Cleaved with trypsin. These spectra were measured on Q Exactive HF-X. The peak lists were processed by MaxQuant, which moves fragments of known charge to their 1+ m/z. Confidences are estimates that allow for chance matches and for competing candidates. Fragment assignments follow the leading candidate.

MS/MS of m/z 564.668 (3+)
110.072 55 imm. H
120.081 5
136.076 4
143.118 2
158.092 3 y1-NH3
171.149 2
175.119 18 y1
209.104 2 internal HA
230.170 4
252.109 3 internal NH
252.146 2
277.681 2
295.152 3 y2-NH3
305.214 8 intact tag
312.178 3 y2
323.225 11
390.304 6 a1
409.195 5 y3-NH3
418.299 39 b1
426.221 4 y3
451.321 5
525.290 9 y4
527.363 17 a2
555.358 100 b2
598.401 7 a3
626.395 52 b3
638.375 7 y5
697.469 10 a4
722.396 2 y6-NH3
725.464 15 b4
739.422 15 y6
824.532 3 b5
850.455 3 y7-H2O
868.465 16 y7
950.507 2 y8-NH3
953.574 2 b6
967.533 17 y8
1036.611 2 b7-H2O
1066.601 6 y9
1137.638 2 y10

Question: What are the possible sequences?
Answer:
#1 [+304.2071]-LHAVVETLVNHR - 99%

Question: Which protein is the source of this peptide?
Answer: Sorting nexin-1 (SNX1, Q13596), residues 326 to 337.